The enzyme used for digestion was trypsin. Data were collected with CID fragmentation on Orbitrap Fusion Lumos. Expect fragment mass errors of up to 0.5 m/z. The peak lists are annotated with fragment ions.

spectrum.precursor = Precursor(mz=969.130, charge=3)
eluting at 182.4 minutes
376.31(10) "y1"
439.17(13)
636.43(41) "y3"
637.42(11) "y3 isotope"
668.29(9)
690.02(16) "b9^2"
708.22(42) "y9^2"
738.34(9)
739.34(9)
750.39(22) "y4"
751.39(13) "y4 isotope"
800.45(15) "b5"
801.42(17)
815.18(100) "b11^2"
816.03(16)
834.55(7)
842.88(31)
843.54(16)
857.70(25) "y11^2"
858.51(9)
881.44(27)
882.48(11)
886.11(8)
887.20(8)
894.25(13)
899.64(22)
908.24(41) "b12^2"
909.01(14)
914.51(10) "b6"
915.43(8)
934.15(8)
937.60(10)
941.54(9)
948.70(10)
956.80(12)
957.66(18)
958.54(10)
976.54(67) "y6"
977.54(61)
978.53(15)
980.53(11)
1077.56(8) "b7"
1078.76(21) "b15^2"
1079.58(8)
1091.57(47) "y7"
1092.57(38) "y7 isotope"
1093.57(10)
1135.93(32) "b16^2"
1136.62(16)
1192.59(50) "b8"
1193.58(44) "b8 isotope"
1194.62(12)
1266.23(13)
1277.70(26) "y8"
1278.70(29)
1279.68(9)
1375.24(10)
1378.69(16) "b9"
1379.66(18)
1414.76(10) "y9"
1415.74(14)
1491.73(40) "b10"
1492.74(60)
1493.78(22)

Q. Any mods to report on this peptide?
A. Yes, modified as follows: a TMT 6/10/11-plex tag on the N-terminus and a TMT 6/10/11-plex tag on K19.

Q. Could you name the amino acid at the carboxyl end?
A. Lysine (K)

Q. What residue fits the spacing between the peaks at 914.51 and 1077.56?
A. Subtraction gives 163.05, which matches the residue mass of tyrosine (Y) (163.06).

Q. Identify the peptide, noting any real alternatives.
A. (+229.16)-ENNNVNYDWIHWDPENPYK(+229.16), 99%

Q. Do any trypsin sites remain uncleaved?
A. Missed sites: 0.

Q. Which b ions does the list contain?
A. b5, b6, b7, b8, b9, b10, b11, b12, b15 and b16.

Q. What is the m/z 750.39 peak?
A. Identity of m/z 750.39: y4 - the last 4 residues (NPYK), charge 1+.

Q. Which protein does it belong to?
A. 1,4-alpha-glucan branching enzyme (Gbe1, A0A0G2JTB2), residues 167 to 185.